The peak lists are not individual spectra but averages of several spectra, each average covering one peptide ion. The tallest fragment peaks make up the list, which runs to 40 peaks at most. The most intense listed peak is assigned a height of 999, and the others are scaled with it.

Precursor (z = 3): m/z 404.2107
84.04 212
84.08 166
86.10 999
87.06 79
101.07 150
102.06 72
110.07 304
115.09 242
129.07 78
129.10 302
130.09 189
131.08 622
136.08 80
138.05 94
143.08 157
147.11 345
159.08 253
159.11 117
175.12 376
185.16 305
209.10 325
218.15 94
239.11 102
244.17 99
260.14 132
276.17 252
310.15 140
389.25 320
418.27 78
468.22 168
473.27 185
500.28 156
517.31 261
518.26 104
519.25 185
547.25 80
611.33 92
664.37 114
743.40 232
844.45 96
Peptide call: SAAHTPEQITR
Conf.: almost certain
Not ruled out: -
PTMs: none; Molecular formula: C50H83N17O18; Calculated monoisotopic mass: 1209.6102 Da; Protein match: 2-amino-3-ketobutyrate coenzyme A ligase (kbl, P0AB77); Location: 372-382; Protein's organism: Escherichia coli; Order not fixed by the main ion series: S1-A2, A3-H4, P6-E7
Explained peaks:
- 84.04: Imm-E-H2O
- 86.10: Imm-L/I
- 101.07: Imm-Q
- 102.06: Imm-E
- 110.07: Imm-H
- 115.09: int(AA-CO)
- 131.08: a2
- 143.08: int(AA)
- 159.08: b2
- 175.12: y1
- 209.10: int(AH)
- 239.11: int(HT)
- 276.17: y2
- 310.15: int(AHT)
- 389.25: y3
- 468.22: b5
- 500.28: y4-NH3
- 517.31: y4
- 518.26: y9-NH3^2
- 743.40: y6
- 844.45: y7

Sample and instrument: Sample origin: Escherichia coli. How were the ions fragmented? By HCD.